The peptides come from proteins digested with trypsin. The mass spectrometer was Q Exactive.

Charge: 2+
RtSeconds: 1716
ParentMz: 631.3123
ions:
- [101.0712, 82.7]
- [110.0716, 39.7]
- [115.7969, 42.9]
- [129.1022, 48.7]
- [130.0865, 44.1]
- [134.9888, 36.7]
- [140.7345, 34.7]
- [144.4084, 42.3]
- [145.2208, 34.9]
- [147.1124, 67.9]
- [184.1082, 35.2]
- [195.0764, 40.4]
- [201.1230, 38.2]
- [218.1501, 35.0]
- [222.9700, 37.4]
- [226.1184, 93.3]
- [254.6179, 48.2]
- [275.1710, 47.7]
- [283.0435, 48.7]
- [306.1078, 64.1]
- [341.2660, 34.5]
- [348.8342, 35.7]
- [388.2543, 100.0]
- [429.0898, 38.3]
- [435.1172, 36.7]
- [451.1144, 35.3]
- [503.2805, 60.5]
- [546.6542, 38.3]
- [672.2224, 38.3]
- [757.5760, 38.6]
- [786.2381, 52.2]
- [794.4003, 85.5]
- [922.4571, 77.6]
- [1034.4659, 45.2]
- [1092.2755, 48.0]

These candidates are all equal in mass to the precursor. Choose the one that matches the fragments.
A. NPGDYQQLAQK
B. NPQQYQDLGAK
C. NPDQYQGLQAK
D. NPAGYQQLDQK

Chosen: B (NPQQYQDLGAK).

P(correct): 99%
What each peak is: y1 147.1124; y2 218.1501; y3 275.1710; y4 388.2543; y5 503.2805; y7 794.4003; y8 922.4571; y1-H2O 129.1022; y1-NH3 130.0865; y2-NH3 201.1230; b2-NH3 195.0764; a2 184.1082; imm(Q) 101.0712